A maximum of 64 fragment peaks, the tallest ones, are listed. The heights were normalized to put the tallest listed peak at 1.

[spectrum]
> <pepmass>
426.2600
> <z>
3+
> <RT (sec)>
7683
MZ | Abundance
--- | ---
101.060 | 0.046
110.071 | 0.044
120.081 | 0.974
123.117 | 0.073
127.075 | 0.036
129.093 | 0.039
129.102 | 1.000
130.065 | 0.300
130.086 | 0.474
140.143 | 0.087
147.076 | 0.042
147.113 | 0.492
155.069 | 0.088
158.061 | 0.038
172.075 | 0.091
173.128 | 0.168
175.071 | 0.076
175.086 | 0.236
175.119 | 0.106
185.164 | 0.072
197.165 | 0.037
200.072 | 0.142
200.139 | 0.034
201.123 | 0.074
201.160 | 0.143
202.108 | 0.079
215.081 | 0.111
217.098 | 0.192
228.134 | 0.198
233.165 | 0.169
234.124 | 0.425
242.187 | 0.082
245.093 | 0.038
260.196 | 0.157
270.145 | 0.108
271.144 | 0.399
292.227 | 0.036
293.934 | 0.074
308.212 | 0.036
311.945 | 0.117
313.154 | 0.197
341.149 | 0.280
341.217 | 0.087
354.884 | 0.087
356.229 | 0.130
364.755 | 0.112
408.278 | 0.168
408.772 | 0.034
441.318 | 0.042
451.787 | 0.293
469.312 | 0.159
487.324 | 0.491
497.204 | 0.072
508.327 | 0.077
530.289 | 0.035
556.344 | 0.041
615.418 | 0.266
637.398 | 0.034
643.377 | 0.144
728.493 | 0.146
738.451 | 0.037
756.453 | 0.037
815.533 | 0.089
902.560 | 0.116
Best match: NFLSSLKGGLLK
P(correct): 99%
Runners-up: nothing close
Modified residues: none; Mass error: +2.4 ppm; Matched intensity: 59%; Bonds covered: 8 of 11; Taxon: Homo sapiens; Order not fixed by the main ion series: N1-F2, G8-L10
Ions assigned: imm(F) (120.081); y_1-H2O (129.102); y_1-NH3 (130.086); int(SS-CO) (147.076); y_1 (147.113); int(LS-CO) (173.128); int(SS) (175.071); int(LS) (201.123); int(GGL) (228.134); a_2 (234.124); y_2-H2O (242.187); b_2-NH3 (245.093); y_2 (260.196); y_6^2 (308.212); int(GGLL) (341.217); int(LKGG) (356.229); y_7^2 (364.755); y_9^2 (451.787); y_5 (487.324); y_10^2 (508.327); y_6 (615.418); y_7 (728.493); y_8 (815.533); y_9 (902.560)

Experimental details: Species sampled: Homo sapiens. Peptides were generated by digestion with trypsin. The experiment used HCD for fragmentation.